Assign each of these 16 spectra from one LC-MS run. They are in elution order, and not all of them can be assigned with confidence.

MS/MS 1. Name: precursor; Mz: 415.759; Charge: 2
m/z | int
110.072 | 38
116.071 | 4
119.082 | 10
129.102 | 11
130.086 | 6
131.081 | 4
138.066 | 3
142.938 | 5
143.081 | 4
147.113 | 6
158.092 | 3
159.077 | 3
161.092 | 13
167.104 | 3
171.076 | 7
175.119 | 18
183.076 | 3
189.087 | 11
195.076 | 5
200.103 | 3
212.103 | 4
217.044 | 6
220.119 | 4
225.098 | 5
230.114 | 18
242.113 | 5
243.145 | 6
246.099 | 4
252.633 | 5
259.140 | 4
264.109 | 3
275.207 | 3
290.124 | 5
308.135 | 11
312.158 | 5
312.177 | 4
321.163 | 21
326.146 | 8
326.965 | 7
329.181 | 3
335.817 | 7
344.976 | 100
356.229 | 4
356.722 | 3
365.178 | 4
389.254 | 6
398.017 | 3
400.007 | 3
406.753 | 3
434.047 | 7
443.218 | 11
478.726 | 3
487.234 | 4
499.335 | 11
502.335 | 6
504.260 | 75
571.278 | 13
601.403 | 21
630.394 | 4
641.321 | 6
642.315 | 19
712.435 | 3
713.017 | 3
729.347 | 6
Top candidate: TQVINKK (good, 90%)
Formula: C36H67N11O11
Bond coverage: 5 of 6
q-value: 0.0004
Protein match: DNA-directed RNA polymerase subunit (A0A0F7SHN3)
Protein positions: 633-639
Assigned peaks: 129.102 [y1-H2O]; 130.086 [y1-NH3]; 147.113 [y1]; 212.103 [b2-H2O]; 230.114 [b2]; 275.207 [y2]; 312.158 [b3-NH3]; 329.181 [b3]; 356.722 [y6-NH3^2+]; 389.254 [y3]; 406.753 [prec-H2O^2+]; 502.335 [y4]; 601.403 [y5]; 712.435 [y6-NH3]

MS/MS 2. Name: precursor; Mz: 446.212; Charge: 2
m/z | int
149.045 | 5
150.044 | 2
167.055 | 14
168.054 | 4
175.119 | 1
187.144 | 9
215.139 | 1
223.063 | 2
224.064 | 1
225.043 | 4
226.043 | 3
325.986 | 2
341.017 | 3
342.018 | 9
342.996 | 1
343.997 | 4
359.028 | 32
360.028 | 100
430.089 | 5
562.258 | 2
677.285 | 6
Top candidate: TLDDSANR (good, 90%)
Formula: C34H58N12O16
Bond coverage: 3 of 7
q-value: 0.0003
Protein match: Adenylosuccinate lyase (A0A0F7SI65)
Protein positions: 323-330
Assigned peaks: 175.119 [y1]; 187.144 [a2]; 215.139 [b2]; 562.258 [y5]; 677.285 [y6]

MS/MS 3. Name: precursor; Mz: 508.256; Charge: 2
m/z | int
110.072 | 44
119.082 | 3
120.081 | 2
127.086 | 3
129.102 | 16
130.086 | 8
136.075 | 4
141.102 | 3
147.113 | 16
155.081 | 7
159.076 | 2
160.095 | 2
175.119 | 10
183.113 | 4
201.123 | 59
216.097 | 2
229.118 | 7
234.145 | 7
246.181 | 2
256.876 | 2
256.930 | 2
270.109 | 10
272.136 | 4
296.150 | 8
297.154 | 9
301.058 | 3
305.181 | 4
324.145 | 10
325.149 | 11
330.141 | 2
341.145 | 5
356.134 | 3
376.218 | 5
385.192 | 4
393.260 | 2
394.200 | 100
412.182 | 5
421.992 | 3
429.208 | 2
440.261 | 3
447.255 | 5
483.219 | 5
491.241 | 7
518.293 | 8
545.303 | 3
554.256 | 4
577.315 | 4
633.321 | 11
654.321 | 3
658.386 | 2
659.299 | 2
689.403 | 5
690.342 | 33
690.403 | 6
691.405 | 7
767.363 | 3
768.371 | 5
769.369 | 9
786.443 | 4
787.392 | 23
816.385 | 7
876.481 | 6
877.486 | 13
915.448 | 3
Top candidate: DLPGDAAAASK (firm, 99%)
Formula: C42H70N12O17
Bond coverage: 9 of 10
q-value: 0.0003
Protein match: Elongation factor 1 beta delta chain (A0A0F7SY57)
Protein positions: 63-73
Assigned peaks: 127.086 [int. PG-CO]; 129.102 [y1-H2O]; 130.086 [y1-NH3]; 147.113 [y1]; 155.081 [int. PG]; 159.076 [int. AS]; 201.123 [a2]; 229.118 [b2]; 234.145 [y2]; 270.109 [int. PGD]; 305.181 [y3]; 341.145 [int. PGDA]; 376.218 [y4]; 385.192 [y9-H2O^2+]; 394.200 [y9^2+]; 412.182 [int. PGDAA]; 447.255 [y5]; 483.219 [int. PGDAAA]; 518.293 [y6]; 633.321 [y7]; 690.342 [y8]; 787.392 [y9]

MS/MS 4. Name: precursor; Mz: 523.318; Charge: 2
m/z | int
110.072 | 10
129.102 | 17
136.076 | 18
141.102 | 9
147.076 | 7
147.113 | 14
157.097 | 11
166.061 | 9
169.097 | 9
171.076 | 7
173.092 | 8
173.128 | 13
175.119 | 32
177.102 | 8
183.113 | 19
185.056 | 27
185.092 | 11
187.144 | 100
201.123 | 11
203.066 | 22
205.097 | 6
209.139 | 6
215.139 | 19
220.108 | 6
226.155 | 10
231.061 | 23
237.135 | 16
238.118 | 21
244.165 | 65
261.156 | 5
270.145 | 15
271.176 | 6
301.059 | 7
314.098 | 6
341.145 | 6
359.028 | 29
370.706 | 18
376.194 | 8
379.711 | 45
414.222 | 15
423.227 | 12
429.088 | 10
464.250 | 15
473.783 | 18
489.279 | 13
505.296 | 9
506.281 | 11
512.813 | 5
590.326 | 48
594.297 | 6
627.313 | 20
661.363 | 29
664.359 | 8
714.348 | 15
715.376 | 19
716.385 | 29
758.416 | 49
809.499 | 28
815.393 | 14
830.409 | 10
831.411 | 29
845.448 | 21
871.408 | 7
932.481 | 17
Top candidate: VHGLTHILR (good, 90%)
Formula: C47H80N16O11
Bond coverage: 3 of 8
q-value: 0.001
Protein match: Glycine cleavage system P protein (A0A0F7SPZ1)
Protein positions: 427-435
Assigned peaks: 110.072 [immonium H]; 175.119 [y1]; 209.139 [a2]; 237.135 [b2]; 271.176 [y2-NH3]; 473.783 [y8^2+]; 809.499 [y7]
Apparently also in the isolation window: LSSPATLNSR, charge 2, m/z 523.29; its peaks: 201.123 [b2]; 376.194 [y3]; 489.279 [y4]; 590.326 [y5]; 661.363 [y6]; 758.416 [y7]; 845.448 [y8]; 932.481 [y9]

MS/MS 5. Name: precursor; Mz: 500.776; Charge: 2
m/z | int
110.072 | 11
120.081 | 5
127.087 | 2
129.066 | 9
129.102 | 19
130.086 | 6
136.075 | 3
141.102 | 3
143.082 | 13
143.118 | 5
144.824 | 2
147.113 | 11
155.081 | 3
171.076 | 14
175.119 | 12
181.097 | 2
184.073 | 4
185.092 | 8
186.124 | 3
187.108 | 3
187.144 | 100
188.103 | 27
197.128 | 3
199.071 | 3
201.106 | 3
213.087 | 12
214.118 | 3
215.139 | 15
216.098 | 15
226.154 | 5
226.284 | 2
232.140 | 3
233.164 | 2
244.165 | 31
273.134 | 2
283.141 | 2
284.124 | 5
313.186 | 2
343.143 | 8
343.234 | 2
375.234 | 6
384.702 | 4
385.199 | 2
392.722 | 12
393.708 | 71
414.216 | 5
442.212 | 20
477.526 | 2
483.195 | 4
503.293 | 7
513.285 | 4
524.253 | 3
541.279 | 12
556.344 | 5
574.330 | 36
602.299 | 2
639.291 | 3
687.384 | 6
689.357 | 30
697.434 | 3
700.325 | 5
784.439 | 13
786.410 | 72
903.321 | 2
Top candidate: TIPDAQSIR (firm, 99%)
Formula: C42H73N13O15
Bond coverage: 6 of 8
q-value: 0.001
Protein match: 64 kDa mitochondrial nadh dehydrogenase (A0A0F7SHM6)
Protein positions: 267-275
Assigned peaks: 175.119 [y1]; 185.092 [int. PD-CO]; 187.144 [a2]; 188.103 [int. QS-CO]; 197.128 [b2-H2O]; 213.087 [int. PD]; 215.139 [b2]; 216.098 [int. QS]; 284.124 [int. PDA]; 375.234 [y3]; 384.702 [y7-H2O^2+]; 385.199 [y7-NH3^2+]; 393.708 [y7^2+]; 503.293 [y4]; 574.330 [y5]; 689.357 [y6]; 786.410 [y7]

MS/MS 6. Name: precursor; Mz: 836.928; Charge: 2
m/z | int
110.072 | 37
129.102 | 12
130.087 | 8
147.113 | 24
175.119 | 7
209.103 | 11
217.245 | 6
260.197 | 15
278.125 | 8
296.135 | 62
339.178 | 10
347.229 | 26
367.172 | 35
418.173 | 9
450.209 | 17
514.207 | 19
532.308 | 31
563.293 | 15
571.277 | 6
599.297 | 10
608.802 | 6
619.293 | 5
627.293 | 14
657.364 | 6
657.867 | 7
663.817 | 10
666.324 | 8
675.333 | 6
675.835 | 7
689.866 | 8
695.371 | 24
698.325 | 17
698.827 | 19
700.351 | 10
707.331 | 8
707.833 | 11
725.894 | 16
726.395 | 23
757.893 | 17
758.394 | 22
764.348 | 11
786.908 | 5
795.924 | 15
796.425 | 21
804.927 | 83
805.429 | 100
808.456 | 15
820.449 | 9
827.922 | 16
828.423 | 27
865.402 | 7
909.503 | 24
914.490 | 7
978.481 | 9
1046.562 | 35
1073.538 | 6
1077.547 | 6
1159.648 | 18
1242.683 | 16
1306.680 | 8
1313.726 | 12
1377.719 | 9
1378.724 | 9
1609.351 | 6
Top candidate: TGHAM[+15.9949]LHTLYGQSLK (firm, 99%)
Formula: C73H117N21O22S
Bond coverage: 12 of 14
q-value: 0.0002
Protein match: Succinate dehydrogenase [ubiquinone] flavoprotein subunit, mitochondrial (A0A0F7SV99)
Protein positions: 186-200
Assigned peaks: 110.072 [immonium H]; 129.102 [y1-H2O]; 130.087 [y1-NH3]; 147.113 [y1]; 209.103 [int. HA]; 260.197 [y2]; 278.125 [b3-H2O]; 296.135 [b3]; 339.178 [a4]; 347.229 [y3]; 367.172 [b4]; 450.209 [b5-CH4SO]; 514.207 [b5]; 532.308 [y5]; 563.293 [b6-CH4SO]; 571.277 [b10^2+]; 599.297 [a6]; 627.293 [b6]; 663.817 [b12^2+]; 695.371 [y6]; 698.325 [b13-H2O^2+]; 698.827 [b13-H2O^2+ M+1]; 700.351 [b7-CH4SO]; 707.331 [b13^2+]; 707.833 [b13^2+ M+1]; 725.894 [y13-CH4SO^2+]; 726.395 [y13-CH4SO^2+ M+1]; 757.893 [y13^2+]; 758.394 [y13^2+ M+1]; 764.348 [b7]; 804.927 [prec-CH4SO^2+]; 805.429 [prec-CH4SO^2+ M+1]; 808.456 [y7]; 827.922 [prec-H2O^2+]; 828.423 [prec-H2O^2+ M+1]; 865.402 [b8]; 909.503 [y8]; 914.490 [b9-CH4SO]; 978.481 [b9]; 1046.562 [y9]; 1077.547 [b10-CH4SO]; 1159.648 [y10]; 1242.683 [y11-CH4SO]; 1306.680 [y11]; 1313.726 [y12-CH4SO]; 1377.719 [y12]; 1378.724 [y12 M+1]

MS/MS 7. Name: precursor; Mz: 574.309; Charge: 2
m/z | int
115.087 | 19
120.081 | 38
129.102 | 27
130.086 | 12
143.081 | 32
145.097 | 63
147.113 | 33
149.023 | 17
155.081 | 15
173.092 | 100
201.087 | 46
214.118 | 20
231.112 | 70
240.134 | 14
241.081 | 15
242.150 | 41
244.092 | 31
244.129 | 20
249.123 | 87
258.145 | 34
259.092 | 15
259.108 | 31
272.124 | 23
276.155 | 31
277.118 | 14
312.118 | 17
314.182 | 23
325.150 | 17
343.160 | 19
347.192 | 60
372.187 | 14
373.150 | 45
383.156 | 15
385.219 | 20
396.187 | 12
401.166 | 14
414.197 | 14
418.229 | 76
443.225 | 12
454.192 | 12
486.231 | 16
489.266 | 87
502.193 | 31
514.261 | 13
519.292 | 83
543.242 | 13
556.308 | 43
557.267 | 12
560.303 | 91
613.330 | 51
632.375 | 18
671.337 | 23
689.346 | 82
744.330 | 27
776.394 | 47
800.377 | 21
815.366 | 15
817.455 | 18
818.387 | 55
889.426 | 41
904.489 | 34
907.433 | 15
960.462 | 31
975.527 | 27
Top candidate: TAASGQLPGFAK (firm, 99%)
Formula: C51H82N14O16
Bond coverage: 6 of 11
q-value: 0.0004
Protein match: Protein phosphatase 2A regulatory subunit A and related proteins (A0A0F7SH63)
Protein positions: 296-307
Assigned peaks: 120.081 [immonium F]; 129.102 [y1-H2O]; 130.086 [y1-NH3]; 145.097 [a2]; 147.113 [y1]; 155.081 [b2-H2O]; 173.092 [b2]; 244.129 [b3]; 519.292 [y5]; 632.375 [y6]; 817.455 [y8]; 904.489 [y9]; 975.527 [y10]

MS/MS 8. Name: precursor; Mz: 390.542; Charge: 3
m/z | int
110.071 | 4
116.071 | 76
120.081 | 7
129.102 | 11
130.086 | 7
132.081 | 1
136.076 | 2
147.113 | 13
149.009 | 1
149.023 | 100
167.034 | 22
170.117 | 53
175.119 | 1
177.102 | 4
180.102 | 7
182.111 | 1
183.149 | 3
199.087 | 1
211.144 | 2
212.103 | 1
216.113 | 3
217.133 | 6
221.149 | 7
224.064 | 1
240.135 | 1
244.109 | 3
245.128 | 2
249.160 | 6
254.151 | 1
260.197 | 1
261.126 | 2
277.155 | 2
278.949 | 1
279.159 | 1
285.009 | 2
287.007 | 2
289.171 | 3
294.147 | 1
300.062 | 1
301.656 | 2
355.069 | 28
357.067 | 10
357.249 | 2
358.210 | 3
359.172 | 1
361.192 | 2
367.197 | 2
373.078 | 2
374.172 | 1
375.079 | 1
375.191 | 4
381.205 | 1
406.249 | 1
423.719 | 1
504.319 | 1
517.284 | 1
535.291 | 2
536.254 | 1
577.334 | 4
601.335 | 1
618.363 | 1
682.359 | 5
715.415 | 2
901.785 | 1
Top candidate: M[+15.9949]GLHPNFPIK (good, 90%)
Formula: C54H84N14O13S
Bond coverage: 6 of 9
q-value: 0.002
Protein match: adenine phosphoribosyltransferase (A0A0F7SIL2)
Protein positions: 28-37
Assigned peaks: 110.071 [immonium H]; 120.081 [immonium F]; 129.102 [y1-H2O]; 130.086 [y1-NH3]; 147.113 [y1]; 254.151 [b3-CH4SO]; 260.197 [y2]; 357.249 [y3]; 358.210 [y6^2+]; 504.319 [y4]; 601.335 [y5-NH3]; 618.363 [y5]; 715.415 [y6]

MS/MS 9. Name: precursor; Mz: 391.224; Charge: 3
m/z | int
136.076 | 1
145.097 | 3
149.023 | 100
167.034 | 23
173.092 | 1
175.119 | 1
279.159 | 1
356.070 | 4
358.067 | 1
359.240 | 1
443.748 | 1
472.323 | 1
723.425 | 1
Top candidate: TALYNHLLAR (good, 90%)
Formula: C53H86N16O14
Bond coverage: 6 of 9
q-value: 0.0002
Protein match: Glutamate--tRNA ligase, mitochondrial (A0A0F7SPN7)
Protein positions: 27-36
Assigned peaks: 136.076 [immonium Y]; 145.097 [a2]; 173.092 [b2]; 175.119 [y1]; 359.240 [y3]; 443.748 [y7^2+]; 472.323 [y4]; 723.425 [y6]

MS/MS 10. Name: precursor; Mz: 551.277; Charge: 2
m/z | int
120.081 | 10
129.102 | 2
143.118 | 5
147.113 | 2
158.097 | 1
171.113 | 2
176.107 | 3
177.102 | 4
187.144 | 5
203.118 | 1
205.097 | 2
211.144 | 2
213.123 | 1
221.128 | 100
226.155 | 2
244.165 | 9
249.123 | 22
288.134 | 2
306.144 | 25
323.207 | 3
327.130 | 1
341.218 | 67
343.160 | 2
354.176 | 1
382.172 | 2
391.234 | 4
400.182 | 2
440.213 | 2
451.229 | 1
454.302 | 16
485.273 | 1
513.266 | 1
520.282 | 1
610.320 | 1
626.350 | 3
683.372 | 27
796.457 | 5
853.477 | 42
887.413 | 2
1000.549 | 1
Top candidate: TIYDFVSEK (good, 90%)
Formula: C51H76N10O17
Bond coverage: 2 of 8
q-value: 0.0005
Protein match: DNA-directed RNA polymerase subunit (A0A0F7SPB4)
Protein positions: 970-978
Assigned peaks: 120.081 [immonium F]; 129.102 [y1-H2O]; 147.113 [y1]; 187.144 [a2]; 887.413 [y7]
Apparently also in the isolation window: TFGIGGDLPPK, charge 2, m/z 551.30; its peaks: 244.165 [y2]; 249.123 [b2]; 306.144 [b3]; 341.218 [y3]; 454.302 [y4]; 626.350 [y6]; 683.372 [y7]; 796.457 [y8]; 853.477 [y9]; 1000.549 [y10]

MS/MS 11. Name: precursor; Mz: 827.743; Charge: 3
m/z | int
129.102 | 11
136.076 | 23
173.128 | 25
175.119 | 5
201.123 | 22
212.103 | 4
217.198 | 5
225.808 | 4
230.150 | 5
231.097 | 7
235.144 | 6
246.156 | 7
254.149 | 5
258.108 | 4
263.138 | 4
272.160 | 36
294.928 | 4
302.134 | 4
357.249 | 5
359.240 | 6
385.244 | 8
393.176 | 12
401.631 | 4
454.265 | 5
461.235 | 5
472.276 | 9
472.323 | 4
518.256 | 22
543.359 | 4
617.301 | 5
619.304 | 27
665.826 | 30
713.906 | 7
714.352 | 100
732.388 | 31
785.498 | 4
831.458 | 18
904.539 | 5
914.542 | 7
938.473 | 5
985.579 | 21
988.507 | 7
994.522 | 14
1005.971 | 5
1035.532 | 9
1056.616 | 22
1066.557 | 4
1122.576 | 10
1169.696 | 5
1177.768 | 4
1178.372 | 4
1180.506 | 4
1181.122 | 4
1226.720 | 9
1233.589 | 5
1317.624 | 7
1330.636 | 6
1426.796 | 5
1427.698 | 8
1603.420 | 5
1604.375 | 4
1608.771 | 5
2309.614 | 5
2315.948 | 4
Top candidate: TVALSPSTSANSNEGAYVLTGGQEK (good, 90%)
Formula: C104H169N29O41
Bond coverage: 11 of 24
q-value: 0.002
Protein match: Serine-threonine kinase receptor-associated protein (A0A0F7STB8)
Protein positions: 108-132
Assigned peaks: 129.102 [y1-H2O]; 136.076 [immonium Y]; 173.128 [a2]; 201.123 [b2]; 254.149 [b3-H2O]; 258.108 [int. EGA]; 272.160 [b3]; 357.249 [a4]; 385.244 [b4]; 454.265 [b5-H2O]; 461.235 [y4]; 472.276 [b5]; 518.256 [y5]; 619.304 [y6]; 732.388 [y7]; 831.458 [y8]; 994.522 [y9]; 1122.576 [y11]

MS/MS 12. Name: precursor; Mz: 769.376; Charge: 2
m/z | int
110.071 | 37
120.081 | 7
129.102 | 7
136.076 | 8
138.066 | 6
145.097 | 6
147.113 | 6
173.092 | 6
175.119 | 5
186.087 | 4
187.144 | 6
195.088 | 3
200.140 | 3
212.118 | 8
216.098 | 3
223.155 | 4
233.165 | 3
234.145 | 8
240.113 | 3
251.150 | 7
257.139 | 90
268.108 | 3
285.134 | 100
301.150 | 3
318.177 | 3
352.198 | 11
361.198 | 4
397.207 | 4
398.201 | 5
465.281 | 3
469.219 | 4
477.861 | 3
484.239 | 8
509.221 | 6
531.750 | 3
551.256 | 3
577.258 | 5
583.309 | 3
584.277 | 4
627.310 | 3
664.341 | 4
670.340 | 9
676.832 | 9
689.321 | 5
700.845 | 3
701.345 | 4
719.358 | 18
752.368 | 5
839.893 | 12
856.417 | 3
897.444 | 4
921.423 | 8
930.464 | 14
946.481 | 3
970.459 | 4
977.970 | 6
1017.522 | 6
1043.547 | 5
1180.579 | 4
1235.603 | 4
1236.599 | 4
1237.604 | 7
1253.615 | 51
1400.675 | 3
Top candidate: HFPSVNWSVSYSK (firm, 99%)
Formula: C72H100N18O20
Bond coverage: 11 of 12
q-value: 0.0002
Protein match: V-type proton ATPase catalytic subunit A (A0A0F7SJ71)
Protein positions: 677-689
Assigned peaks: 110.071 [immonium H]; 120.081 [immonium F]; 129.102 [y1-H2O]; 136.076 [immonium Y]; 147.113 [y1]; 234.145 [y2]; 257.139 [a2]; 285.134 [b2]; 301.150 [int. SVN]; 397.207 [y3]; 398.201 [int. PSVN]; 469.219 [b4]; 484.239 [y4]; 583.309 [y5]; 627.310 [y11^2+]; 670.340 [y6]; 700.845 [y12^2+]; 701.345 [y12^2+ M+1]; 856.417 [y7]; 970.459 [y8]; 1235.603 [y11-H2O]; 1236.599 [y11-NH3]; 1253.615 [y11]; 1400.675 [y12]

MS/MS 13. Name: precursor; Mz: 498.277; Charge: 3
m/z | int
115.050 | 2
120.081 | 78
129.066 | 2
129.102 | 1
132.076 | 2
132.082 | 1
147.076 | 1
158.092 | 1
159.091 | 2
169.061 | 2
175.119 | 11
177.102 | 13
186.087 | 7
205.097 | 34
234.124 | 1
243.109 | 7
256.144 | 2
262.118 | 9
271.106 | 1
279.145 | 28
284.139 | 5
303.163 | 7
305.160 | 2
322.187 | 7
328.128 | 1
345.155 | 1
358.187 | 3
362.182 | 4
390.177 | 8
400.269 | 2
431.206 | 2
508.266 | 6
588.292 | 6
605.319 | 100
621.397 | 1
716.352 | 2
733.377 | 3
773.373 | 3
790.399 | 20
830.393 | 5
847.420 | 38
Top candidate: VERPAQFELYLK (tentative, 60%) or NFIHRSLRFFR (speculative, 5%)
Assigned peaks (first sequence): 120.081 [immonium F]; 129.102 [y1-H2O]
Apparently also in the isolation window: FGGQPWFR, charge 2, m/z 497.75; its peaks: 175.119 [y1]; 205.097 [b2]; 262.118 [b3]; 322.187 [y2]; 390.177 [b4]; 508.266 [y3]; 605.319 [y4]; 733.377 [y5]; 790.399 [y6]; 847.420 [y7]

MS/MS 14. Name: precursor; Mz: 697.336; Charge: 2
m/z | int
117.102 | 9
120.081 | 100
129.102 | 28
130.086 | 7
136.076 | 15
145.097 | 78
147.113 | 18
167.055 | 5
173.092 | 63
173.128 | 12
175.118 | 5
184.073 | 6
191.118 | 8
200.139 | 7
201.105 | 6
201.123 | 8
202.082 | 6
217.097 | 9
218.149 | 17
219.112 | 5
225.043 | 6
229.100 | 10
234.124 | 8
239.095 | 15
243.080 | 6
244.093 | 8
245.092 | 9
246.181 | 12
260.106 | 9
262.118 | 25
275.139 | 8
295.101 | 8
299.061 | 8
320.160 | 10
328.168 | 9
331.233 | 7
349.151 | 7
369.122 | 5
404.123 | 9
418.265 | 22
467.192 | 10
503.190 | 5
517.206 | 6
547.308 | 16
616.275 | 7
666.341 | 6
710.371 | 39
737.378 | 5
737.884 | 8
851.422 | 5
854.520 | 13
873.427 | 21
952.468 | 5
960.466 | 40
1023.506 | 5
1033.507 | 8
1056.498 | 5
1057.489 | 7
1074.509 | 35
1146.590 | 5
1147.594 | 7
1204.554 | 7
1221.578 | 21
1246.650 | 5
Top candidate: TAFNSYYESLAK (firm, 99%)
Formula: C64H92N14O21
Bond coverage: 10 of 11
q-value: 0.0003
Protein match: Nonsense-mediated mRNA decay 2 protein (A0A0F7SMI2)
Protein positions: 273-284
Assigned peaks: 120.081 [immonium F]; 129.102 [y1-H2O]; 130.086 [y1-NH3]; 136.076 [immonium Y]; 145.097 [a2]; 147.113 [y1]; 173.092 [b2]; 184.073 [int. NS-H2O]; 191.118 [int. AF-CO]; 200.139 [y2-H2O]; 201.123 [y2-NH3]; 202.082 [int. NS]; 218.149 [y2]; 219.112 [int. AF]; 234.124 [int. FN-CO]; 262.118 [int. FN]; 320.160 [b3]; 331.233 [y3]; 349.151 [int. FNS]; 418.265 [y4]; 547.308 [y5]; 710.371 [y6]; 873.427 [y7]; 960.466 [y8]; 1056.498 [y9-H2O]; 1057.489 [y9-NH3]; 1074.509 [y9]; 1204.554 [y10-NH3]; 1221.578 [y10]

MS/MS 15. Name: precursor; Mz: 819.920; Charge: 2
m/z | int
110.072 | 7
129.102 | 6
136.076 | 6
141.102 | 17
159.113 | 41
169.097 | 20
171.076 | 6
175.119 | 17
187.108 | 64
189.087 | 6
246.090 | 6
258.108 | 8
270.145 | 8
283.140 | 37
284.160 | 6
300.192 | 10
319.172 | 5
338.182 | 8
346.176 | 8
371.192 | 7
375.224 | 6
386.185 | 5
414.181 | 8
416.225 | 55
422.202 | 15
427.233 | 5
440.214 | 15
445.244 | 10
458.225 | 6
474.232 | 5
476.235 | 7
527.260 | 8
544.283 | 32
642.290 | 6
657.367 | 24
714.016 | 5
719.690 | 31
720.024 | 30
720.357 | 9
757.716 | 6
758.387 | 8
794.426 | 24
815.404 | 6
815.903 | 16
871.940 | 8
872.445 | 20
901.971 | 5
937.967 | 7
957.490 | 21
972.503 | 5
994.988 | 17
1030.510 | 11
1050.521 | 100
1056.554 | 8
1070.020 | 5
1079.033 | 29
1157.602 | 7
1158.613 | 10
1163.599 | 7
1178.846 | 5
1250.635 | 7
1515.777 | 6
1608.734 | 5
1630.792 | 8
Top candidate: TSSLSIPYVASGSVDR (good, 90%)
Formula: C70H115N19O26
Bond coverage: 6 of 15
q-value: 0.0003
Protein match: Protein BIG1 (A0A0F7SST0)
Protein positions: 101-116
Assigned peaks: 136.076 [immonium Y]; 171.076 [b2-H2O]; 175.119 [y1]; 189.087 [b2]; 258.108 [b3-H2O]; 371.192 [b4-H2O]; 458.225 [b5-H2O]; 476.235 [b5]; 1050.521 [y10]; 1163.599 [b12]; 1250.635 [b13]

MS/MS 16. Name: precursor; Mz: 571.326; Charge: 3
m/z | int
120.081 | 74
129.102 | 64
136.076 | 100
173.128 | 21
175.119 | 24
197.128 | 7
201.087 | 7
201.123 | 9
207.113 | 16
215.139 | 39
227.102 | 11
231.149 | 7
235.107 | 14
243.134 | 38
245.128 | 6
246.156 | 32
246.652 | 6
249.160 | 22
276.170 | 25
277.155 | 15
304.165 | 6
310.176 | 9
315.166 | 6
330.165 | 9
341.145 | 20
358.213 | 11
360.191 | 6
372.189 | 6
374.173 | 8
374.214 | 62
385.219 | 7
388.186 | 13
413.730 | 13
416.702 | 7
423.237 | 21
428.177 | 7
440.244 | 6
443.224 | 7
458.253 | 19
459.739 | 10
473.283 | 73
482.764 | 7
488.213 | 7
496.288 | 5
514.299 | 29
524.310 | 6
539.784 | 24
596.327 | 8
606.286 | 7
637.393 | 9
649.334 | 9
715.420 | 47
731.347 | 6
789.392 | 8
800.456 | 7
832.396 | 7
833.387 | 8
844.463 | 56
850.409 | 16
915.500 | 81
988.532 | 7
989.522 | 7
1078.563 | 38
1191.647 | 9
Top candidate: K[+114.0429]GTIPLSTYLTIYK (good, 90%)
Formula: C80H130N18O23
Bond coverage: 6 of 13
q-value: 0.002
Protein match: 60s ribosomal protein l21 (A0A0F7SSC6)
Protein positions: 22-35
Assigned peaks: 129.102 [y1-H2O]; 136.076 [immonium Y]; 310.176 [y2]; 496.288 [b4-H2O]; 514.299 [b4]; 524.310 [y4]; 637.393 [y5]; 800.456 [y6]; 988.532 [y8]

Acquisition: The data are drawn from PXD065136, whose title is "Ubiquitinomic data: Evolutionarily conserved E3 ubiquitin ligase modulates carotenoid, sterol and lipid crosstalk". Source organism: Phaffia rhodozyma. The study asks how the E3 ubiquitin ligase PTR1 regulates carotenoid, sterol and lipid metabolism in the astaxanthin-producing yeast Xanthophyllomyces dendrorhous. Ubiquitinated peptides from wild-type strain CBS 6938 cells were compared with those from a PTR1-disrupted mutant. Experimental condition: strain: CBS 6938; material: cells; time: 12 h culture; extract: K-ε-GG ubiquitin remnant peptide enrichment. Proteins were proteolysed with trypsin. Setup: Q Exactive HF-X, HCD.